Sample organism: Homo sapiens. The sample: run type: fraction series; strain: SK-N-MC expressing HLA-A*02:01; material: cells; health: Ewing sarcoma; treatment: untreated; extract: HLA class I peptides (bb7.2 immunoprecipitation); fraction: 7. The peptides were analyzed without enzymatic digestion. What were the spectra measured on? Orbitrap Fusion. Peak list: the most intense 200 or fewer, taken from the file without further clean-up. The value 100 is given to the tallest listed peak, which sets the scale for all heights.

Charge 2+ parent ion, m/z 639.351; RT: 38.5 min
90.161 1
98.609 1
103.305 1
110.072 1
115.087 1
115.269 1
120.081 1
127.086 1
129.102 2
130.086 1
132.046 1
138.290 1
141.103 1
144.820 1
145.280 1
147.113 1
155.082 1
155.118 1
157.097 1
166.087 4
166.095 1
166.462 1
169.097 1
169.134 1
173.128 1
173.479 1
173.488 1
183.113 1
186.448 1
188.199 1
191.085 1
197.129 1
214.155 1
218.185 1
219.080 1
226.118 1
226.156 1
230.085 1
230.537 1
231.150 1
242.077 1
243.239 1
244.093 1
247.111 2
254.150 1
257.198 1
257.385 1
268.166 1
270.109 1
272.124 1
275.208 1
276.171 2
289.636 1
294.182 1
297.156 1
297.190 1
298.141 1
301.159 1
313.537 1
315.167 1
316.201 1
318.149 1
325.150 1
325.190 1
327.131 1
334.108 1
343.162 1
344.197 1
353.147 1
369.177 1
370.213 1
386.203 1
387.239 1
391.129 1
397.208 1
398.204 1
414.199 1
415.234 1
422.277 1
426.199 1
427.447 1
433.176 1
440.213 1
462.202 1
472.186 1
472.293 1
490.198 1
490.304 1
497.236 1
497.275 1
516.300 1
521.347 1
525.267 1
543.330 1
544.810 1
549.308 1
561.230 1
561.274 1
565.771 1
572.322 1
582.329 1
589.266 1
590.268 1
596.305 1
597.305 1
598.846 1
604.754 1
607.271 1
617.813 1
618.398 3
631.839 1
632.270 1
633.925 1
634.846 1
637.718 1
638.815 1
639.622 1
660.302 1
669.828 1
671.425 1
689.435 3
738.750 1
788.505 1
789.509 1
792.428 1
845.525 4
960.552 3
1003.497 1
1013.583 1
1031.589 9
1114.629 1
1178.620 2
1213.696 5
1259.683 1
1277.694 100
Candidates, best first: {"VM(+15.99)ADGVAPVFKK": 0.99}
Modified residues: oxidation on M2
Elemental formula: C58H96N14O16S
Calculated monoisotopic mass: 1276.6849 Da
Explained intensity: 83%
Bond coverage: 11 of 11
Protein: WW domain-binding protein 4 (WBP4, O75554)
Species: Homo sapiens
Measured neutral mass: 1276.687 Da
Peak labels: 120.081 -> immonium F; 129.102 -> y1-H2O; 130.086 -> y1-NH3; 147.113 -> y1; 183.113 -> b2-CH4SO; 247.111 -> b2; 254.150 -> b3-CH4SO; 257.198 -> y2-H2O; 275.208 -> y2; 318.149 -> b3; 369.177 -> b4-CH4SO; 422.277 -> y3; 426.199 -> b5-CH4SO; 433.176 -> b4; 462.202 -> a5; 472.186 -> b5-H2O; 490.198 -> b5; 516.300 -> y10^2+; 521.347 -> y4; 525.267 -> b6-CH4SO; 561.274 -> a6; 589.266 -> b6; 590.268 -> b6 13C; 596.305 -> b7-CH4SO; 597.305 -> b7-CH4SO 13C; 618.398 -> y5; 660.302 -> b7; 689.435 -> y6; 788.505 -> y7; 789.509 -> y7 13C; 792.428 -> b9-CH4SO; 845.525 -> y8; 960.552 -> y9; 1003.497 -> b10; 1013.583 -> y10-H2O; 1031.589 -> y10; 1114.629 -> y11-CH4SO; 1178.620 -> y11; 1277.694 -> p